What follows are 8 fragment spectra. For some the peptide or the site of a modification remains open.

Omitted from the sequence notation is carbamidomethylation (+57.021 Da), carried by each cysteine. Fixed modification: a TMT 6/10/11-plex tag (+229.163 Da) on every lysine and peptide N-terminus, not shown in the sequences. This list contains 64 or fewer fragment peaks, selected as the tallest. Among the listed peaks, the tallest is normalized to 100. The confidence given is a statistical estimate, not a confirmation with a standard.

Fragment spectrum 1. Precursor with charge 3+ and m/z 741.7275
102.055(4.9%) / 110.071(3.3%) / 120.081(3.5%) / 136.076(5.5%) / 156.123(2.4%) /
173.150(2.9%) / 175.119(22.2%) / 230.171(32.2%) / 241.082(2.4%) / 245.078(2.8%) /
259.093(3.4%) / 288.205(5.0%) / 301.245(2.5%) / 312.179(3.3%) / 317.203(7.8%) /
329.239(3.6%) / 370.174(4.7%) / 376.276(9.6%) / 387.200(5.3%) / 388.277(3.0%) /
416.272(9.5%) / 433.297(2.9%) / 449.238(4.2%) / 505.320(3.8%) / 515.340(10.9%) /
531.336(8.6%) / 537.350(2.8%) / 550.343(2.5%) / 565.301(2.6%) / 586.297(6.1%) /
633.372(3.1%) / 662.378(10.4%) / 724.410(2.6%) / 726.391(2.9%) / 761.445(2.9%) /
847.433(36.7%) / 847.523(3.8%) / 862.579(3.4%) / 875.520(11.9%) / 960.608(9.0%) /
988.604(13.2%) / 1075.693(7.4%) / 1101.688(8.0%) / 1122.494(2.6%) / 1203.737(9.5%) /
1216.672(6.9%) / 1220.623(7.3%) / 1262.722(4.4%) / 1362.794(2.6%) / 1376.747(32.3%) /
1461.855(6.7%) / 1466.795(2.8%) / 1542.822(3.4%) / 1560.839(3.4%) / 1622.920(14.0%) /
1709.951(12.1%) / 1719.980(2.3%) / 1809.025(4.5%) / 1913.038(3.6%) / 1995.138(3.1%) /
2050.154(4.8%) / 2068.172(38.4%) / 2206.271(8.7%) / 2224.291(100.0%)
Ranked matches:
- CKQLICDPSYIPDR: 0.99
Error: +0.6 ppm
Peak labels:
847.433  y7
1376.747  b7
230.171  cleaved tag
175.119  y1
988.604  b4
875.520  b3
960.608  a4
1101.688  b5
136.076  Y immonium
387.200  y3
370.174  y3-NH3
847.523  a3
1560.839  b9
1542.822  b9-H2O
1122.494  y9

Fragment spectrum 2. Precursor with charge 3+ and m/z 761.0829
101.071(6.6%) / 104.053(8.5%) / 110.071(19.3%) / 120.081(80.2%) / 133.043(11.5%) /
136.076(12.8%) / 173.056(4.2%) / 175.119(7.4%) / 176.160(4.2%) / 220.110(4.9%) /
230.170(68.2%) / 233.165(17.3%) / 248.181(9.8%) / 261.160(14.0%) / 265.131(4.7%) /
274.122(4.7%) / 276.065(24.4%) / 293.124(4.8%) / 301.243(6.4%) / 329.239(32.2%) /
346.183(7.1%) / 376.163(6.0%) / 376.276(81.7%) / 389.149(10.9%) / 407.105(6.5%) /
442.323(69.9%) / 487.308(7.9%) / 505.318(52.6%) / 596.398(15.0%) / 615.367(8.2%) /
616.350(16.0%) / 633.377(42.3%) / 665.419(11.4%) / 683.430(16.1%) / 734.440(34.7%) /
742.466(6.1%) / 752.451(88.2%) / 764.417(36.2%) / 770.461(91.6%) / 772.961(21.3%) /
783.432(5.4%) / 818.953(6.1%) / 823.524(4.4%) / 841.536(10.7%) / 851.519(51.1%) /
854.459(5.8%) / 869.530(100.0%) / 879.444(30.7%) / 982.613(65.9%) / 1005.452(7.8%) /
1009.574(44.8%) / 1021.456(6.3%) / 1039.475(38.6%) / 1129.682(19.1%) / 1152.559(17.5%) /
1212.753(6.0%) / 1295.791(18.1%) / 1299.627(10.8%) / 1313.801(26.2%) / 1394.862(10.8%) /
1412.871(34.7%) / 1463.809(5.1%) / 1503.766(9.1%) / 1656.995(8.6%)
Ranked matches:
- VLPGSSVLFLCDMQEK: 0.99
Error: +0.2 ppm
Peak labels:
869.530  b7
770.461  b6
752.451  b6-H2O
376.276  y1
120.081  F immonium
442.323  b2
230.170  cleaved tag
982.613  b8
505.318  y2
851.519  b7-H2O
633.377  y3
1039.475  y6
764.417  y4
329.239  b1
879.444  y5
276.065  internal CD
1129.682  b9
1152.559  y7
233.165  internal LF-CO
683.430  b5
616.350  y3-NH3
596.398  b4
261.160  internal LF
133.043  C(cam) immonium
665.419  b5-H2O
389.149  internal LCD
1299.627  y8
841.536  a7
104.053  M immonium
615.367  y3-H2O
487.308  y2-H2O
101.071  Q immonium
407.105  internal CDM
301.243  a1
1021.456  y6-H2O
742.466  a6
274.122  internal LC

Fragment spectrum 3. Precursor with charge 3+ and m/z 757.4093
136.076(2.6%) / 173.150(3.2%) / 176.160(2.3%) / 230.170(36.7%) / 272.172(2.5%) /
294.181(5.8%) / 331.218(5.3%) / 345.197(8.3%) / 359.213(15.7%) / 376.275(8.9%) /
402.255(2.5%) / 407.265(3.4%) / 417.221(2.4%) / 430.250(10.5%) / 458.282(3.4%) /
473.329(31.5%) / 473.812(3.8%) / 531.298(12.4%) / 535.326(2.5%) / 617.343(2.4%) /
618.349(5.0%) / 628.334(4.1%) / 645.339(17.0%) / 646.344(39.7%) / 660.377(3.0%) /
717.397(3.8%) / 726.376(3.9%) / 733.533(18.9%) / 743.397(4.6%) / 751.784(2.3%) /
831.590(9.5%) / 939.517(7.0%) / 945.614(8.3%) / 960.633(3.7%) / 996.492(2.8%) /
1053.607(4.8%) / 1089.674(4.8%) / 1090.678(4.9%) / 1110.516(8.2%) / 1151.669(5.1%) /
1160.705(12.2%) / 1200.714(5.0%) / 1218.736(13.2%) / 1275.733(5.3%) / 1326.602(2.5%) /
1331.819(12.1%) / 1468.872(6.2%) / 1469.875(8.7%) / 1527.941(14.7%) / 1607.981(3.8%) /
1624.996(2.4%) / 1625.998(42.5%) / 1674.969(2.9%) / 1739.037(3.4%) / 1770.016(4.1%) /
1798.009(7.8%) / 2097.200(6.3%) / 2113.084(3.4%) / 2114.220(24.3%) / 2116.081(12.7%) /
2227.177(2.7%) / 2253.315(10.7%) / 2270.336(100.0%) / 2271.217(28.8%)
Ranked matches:
- DLTTGYDDSQPDKK: 0.90
Error: +0.6 ppm
Peak labels:
230.170  cleaved tag
733.533  y2
1160.705  y6
376.275  y1
945.614  y4
345.197  b1
1110.516  b8
1275.733  y7
717.397  b5
458.282  b2
660.377  b4
136.076  Y immonium

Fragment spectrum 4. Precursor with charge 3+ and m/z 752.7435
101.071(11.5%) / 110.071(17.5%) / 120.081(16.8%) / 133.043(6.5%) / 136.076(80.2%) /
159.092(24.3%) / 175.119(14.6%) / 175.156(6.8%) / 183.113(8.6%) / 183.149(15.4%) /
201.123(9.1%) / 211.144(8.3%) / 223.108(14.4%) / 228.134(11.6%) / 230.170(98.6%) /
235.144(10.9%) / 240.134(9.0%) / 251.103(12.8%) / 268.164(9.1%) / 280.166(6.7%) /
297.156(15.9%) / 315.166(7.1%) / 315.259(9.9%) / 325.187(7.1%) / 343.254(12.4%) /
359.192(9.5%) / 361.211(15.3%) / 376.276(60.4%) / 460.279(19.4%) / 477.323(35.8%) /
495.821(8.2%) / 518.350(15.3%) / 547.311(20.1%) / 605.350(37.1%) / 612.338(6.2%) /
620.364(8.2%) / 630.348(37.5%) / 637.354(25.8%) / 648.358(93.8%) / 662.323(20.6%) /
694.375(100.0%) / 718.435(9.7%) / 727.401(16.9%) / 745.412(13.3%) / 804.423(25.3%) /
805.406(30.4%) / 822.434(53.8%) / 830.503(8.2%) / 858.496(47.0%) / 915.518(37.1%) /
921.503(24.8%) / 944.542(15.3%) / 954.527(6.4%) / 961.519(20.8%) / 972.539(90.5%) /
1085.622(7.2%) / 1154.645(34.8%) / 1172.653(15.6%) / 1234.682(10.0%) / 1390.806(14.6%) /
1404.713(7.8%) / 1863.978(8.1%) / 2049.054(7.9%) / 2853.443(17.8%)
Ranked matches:
- MVSTPIGGLSYVQGCTK: 0.99
Error: +1.2 ppm
Peak labels:
694.375  y4
230.170  cleaved tag
648.358  b4
972.539  b8
136.076  Y immonium
376.276  y1
822.434  y5
858.496  b6
630.348  b4-H2O
915.518  b7
477.323  y2
1154.645  b10-H2O
805.406  y5-NH3
637.354  y3
804.423  y5-H2O
921.503  y6
547.311  b3
460.279  b2
727.401  b5-H2O
1172.653  b10
183.149  internal PI-CO
944.542  a8
361.211  b1
223.108  internal SY-CO
745.412  b5
251.103  internal SY
228.134  internal VQ
101.071  Q immonium
201.123  internal LS
268.164  internal PIG
183.113  internal LS-H2O
211.144  internal PI
620.364  a4
830.503  a6
1085.622  b9
315.166  internal GGLS
325.187  internal PIGG
133.043  C(cam) immonium
954.527  b8-H2O

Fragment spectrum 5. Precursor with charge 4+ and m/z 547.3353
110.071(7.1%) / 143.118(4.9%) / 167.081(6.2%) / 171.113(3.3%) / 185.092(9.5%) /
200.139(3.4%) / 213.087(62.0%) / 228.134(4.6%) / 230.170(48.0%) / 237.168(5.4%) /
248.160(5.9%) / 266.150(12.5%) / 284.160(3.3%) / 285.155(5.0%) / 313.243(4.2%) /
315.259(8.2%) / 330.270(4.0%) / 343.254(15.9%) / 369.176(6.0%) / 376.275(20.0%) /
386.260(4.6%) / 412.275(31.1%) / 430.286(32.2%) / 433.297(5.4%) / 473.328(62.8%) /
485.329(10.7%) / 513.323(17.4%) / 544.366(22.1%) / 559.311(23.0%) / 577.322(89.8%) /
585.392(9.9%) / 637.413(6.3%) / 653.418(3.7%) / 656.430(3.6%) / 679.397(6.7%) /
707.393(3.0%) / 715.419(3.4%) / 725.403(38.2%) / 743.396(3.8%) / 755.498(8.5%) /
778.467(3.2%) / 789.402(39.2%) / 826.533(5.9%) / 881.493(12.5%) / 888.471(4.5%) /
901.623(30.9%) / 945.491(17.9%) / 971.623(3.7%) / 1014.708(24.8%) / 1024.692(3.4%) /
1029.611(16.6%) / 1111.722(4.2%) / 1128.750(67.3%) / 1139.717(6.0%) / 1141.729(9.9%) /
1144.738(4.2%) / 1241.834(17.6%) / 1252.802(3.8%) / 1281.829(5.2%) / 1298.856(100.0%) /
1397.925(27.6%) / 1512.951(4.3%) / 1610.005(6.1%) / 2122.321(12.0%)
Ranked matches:
- ISM[Oxidation]PDVGLNLKAPK: 0.99
Error: +0.4 ppm
Peak labels:
1298.856  y8
577.322  b3
1128.750  y6
473.328  y2
213.087  internal PD
230.170  cleaved tag
789.402  b5
725.403  b5-CH4SO
430.286  b2
412.275  b2-H2O
901.623  y4
1397.925  y9
1014.708  y5
559.311  b3-H2O
544.366  y3
376.275  y1
945.491  b7
1241.834  y7
513.323  b3-CH4SO
343.254  b1
881.493  b7-CH4SO
585.392  internal NLK
185.092  internal PD-CO
315.259  a1
1610.005  y11
369.176  internal PDVG
237.168  y2 2+
1281.829  y8-NH3
285.155  internal GLN
143.118  internal GL-CO
228.134  internal LN
888.471  b6
1512.951  y10
1111.722  y6-NH3
656.430  internal NLKA
200.139  internal LN-CO
171.113  internal GL

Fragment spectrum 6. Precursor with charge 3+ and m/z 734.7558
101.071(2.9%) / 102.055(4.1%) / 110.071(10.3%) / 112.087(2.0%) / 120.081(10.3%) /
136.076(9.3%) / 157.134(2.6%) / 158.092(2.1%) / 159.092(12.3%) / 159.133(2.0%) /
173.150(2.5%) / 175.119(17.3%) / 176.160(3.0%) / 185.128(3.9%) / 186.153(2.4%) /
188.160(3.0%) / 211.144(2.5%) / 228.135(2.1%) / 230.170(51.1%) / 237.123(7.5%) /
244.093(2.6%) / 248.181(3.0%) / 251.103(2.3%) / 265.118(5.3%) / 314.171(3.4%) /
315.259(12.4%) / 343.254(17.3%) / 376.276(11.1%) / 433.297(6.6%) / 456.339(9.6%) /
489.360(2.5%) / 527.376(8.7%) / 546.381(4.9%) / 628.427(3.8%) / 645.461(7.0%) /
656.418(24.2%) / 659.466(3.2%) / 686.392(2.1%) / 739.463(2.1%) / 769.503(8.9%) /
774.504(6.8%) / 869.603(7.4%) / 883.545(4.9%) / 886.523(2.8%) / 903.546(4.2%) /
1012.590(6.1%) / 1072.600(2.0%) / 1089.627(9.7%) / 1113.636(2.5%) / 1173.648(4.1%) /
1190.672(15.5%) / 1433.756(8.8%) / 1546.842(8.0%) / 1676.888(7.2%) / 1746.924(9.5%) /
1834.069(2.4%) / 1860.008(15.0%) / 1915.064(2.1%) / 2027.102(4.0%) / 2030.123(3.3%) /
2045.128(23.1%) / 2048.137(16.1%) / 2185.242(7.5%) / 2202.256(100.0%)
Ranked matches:
- IIAELNETWEEKLR: 0.99
Error: -0.3 ppm
Peak labels:
2202.256  parent
230.170  cleaved tag
656.418  b4
175.119  y1
343.254  b1
1190.672  y7
1860.008  y13
315.259  a1
159.092  W immonium
1089.627  y6
456.339  b2
1746.924  y12
769.503  b5
1433.756  y9
527.376  b3
1546.842  y10
645.461  y3
774.504  y4
1012.590  b7
883.545  b6
903.546  y5
102.055  E immonium
1173.648  y7-NH3
628.427  a4
314.171  internal IAE
886.523  y5-NH3
1113.636  b8
158.092  y1-NH3
1915.064  b12
1072.600  y6-NH3
112.087  R-NH3 immonium

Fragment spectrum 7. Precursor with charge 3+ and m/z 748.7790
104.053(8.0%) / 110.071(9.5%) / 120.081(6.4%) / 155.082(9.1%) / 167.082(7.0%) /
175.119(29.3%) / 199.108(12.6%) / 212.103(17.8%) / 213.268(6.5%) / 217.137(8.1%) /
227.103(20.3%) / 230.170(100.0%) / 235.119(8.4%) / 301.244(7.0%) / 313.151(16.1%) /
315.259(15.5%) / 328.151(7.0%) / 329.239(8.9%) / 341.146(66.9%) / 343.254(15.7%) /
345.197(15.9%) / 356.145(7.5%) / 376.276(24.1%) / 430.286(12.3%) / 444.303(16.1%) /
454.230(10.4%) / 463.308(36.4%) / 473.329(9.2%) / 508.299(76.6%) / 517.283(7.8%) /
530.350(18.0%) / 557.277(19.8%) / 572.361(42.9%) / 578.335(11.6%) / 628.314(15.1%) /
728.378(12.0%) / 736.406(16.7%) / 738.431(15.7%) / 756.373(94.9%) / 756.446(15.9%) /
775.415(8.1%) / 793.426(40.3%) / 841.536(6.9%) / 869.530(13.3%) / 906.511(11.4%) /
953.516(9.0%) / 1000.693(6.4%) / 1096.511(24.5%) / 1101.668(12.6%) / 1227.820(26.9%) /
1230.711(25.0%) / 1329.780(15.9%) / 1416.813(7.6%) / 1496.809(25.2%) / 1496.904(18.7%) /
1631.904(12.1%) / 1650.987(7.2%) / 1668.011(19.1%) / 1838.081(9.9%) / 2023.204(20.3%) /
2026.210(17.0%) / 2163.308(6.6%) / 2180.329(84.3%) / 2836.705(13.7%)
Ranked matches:
- ISM[Oxidation]PEVDLNLKGPK: 0.50
Peak labels:
230.170  cleaved tag
1227.820  y7
376.276  y1
1668.011  y11
530.350  y3
343.254  b1
315.259  a1
430.286  b2
1838.081  y13-CH4SO
473.329  y2
953.516  b7-CH4SO
104.053  M immonium
1650.987  y11-NH3
1000.693  y5

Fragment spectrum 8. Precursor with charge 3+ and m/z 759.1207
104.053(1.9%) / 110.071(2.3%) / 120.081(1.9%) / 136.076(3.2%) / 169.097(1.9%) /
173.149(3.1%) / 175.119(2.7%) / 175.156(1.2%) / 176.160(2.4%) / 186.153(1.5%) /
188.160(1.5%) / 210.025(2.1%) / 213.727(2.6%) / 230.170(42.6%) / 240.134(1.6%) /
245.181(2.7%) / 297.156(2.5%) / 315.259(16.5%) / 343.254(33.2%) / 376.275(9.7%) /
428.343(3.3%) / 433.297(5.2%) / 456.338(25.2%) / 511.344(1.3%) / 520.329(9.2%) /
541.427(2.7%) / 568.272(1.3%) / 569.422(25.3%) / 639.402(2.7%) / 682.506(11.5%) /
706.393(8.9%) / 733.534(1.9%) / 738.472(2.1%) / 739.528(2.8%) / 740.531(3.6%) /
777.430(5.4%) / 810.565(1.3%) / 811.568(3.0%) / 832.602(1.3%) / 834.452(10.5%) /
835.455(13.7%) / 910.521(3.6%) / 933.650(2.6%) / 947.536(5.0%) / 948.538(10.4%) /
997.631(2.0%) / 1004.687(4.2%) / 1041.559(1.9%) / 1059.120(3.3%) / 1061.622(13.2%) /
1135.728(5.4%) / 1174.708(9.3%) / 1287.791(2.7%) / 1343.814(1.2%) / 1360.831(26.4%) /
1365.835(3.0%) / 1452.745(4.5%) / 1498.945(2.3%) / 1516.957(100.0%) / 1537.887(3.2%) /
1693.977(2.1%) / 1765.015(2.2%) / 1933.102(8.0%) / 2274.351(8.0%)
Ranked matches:
- LPAAGVGDMVMATVKK: 0.99
Error: -0.4 ppm
Peak labels:
230.170  cleaved tag
343.254  b1
315.259  a1
376.275  y1
1933.102  y15
1135.728  y6
1004.687  y5
910.521  b8
1537.887  y10
1365.835  y8
639.402  b5
933.650  y4
297.156  internal PAAG
1765.015  y13
738.472  b6
1693.977  y12
104.053  M immonium
733.534  y2
1041.559  b9
240.134  internal PAA
511.344  b3
832.602  y3

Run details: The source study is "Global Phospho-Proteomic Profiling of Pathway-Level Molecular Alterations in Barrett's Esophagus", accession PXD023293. The sample under study is from Homo sapiens. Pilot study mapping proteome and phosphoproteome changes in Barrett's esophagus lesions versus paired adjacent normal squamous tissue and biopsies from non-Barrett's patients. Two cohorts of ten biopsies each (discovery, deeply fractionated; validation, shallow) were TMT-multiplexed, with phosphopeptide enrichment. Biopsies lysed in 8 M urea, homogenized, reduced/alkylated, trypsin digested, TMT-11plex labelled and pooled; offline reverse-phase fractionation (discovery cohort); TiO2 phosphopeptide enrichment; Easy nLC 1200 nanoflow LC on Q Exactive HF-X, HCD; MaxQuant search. Cleaved with trypsin. Measurements were performed with Q Exactive HF-X as the instrument. Peaks come from MaxQuant's processed lists, in which most multiply charged fragments are given as 1+.